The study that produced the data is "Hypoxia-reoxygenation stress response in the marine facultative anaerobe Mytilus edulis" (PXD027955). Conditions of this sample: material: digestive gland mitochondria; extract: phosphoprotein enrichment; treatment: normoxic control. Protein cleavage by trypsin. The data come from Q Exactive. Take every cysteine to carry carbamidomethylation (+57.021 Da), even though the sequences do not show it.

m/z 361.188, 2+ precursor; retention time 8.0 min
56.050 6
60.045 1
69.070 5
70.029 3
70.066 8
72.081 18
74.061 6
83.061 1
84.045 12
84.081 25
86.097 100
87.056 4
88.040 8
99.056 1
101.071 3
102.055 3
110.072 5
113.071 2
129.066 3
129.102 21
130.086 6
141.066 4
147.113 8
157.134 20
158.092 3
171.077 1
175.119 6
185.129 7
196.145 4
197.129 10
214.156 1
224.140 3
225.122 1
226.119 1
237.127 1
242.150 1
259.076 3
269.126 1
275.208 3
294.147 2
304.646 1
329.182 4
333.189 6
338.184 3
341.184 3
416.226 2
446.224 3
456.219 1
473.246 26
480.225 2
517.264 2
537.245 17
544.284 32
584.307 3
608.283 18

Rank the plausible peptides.
IAGM(+15.99)ASR [0.99]

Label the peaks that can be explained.
175.119 -> y1, 333.189 -> y3, 480.225 -> y4, 537.245 -> y5, 269.126 -> y5^2+, 608.283 -> y6, 304.646 -> y6^2+, 185.129 -> b2, 242.150 -> b3, 158.092 -> y1-NH3, 416.226 -> y4-CH4SO, 473.246 -> y5-CH4SO, 237.127 -> y5-CH4SO^2+, 544.284 -> y6-CH4SO, 224.140 -> b3-H2O, 157.134 -> a2, 214.156 -> a3, 101.071 -> int. AG-CO, 129.066 -> int. AG, 60.045 -> imm S, 86.097 -> imm L/I

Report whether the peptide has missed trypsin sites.
Missed cleavages: none.